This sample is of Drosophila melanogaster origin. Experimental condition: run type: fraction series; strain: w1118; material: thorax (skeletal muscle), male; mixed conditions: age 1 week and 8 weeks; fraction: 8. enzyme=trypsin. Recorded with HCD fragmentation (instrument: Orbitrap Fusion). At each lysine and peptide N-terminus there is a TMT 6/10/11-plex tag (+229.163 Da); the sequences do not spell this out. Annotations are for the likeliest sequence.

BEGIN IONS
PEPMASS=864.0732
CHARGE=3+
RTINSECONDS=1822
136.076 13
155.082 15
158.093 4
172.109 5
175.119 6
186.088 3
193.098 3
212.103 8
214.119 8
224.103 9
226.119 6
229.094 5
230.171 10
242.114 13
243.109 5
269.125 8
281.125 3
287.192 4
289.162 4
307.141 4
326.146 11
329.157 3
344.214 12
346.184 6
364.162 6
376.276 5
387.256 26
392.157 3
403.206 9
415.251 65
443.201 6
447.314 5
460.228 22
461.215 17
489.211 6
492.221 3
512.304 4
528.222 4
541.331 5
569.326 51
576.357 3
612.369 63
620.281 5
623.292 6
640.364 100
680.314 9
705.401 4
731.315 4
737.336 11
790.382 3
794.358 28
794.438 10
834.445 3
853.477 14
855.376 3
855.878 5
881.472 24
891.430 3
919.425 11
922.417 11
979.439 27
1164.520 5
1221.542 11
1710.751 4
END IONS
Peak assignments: y1+ +R at 175.119, y3+ +GG at 289.162, y4+ +G at 346.184, y5+ +G at 403.206, y6+ +G at 460.228, y7+ +Y at 623.292, y8+ +G at 680.314, y9+ +G at 737.336, y10+ +G at 794.358, y12+ +GA at 922.417, y13+ +G at 979.439, y15+ +GQ at 1164.520, y16+ +G at 1221.542, y22++ at 855.376, b1+ +G at 287.192, b2+ +G at 344.214, b3+ +A at 415.251, b4+ +P at 512.304, b5+ +G at 569.326, b6+ +A at 640.364, b8+ +PG at 794.438, b9+ +S at 881.472, y1-NH3+ at 158.093, y4-NH3+ at 329.157, y6-NH3+ at 443.201, a3+ at 387.256, a5+ at 541.331, a6+ at 612.369, a9+ at 853.477, int PG at 155.082, int GQ at 186.088, int PGG at 212.103, int PGS-H2O at 224.103, int GAP at 226.119, int GGGG at 229.094, int PGS at 242.114, int GGQ at 243.109, int PGGG at 269.125, int PGGGG at 326.146, int PGGGGY at 489.211, Y immonium at 136.076, cleaved tag at 230.171, y22++ isotope at 855.878
Peptide: GGAPGAPGSPGGGGYGGQGGAGGGYGGGGGR (0.99)
Error: +2.7 ppm
Explained intensity: 86%
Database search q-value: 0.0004
Order taken from the database: P7-G8, P10-Y15, G17-Q18, G20-A21